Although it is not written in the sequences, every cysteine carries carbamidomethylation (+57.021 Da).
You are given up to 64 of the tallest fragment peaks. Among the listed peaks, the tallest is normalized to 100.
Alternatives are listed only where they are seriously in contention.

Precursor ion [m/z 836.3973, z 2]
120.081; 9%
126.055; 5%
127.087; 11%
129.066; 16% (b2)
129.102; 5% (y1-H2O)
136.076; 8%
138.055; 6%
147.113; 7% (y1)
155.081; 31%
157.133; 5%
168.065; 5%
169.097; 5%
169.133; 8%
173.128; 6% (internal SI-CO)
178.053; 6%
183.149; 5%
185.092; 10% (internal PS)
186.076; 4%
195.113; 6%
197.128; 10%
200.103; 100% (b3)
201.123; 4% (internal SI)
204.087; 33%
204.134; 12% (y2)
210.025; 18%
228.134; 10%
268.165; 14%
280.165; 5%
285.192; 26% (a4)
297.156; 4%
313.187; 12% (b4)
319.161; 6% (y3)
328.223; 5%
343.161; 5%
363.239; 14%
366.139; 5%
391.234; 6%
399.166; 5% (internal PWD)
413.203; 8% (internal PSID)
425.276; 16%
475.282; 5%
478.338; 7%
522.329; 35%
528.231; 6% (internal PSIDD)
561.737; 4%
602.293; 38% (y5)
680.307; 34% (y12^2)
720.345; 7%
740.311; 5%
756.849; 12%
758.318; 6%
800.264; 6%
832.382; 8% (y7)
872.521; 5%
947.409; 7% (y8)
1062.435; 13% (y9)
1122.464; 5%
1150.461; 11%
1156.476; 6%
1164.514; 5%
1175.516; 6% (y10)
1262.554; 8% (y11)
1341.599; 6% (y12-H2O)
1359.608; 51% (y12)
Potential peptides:
- GAALPSIDDTEPWDGK [near certain]
Monoisotopic mass: 1670.7788 Da
Matched intensity: 51%
Protein: protein disulfide-isomerase (PLOB_00043768, A0ABN8PLF8)
Protein's organism: Porites lobata
Measured neutral mass: 1670.780 Da

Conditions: Taxonomy: Porites lobata. Recorded for this sample: material: coral fragment; extract: host S9 post-mitochondrial protein fraction, tryptic digest. The protein sample was treated with trypsin for digestion. The measurements used Q Exactive as the mass spectrometer and HCD for fragmentation.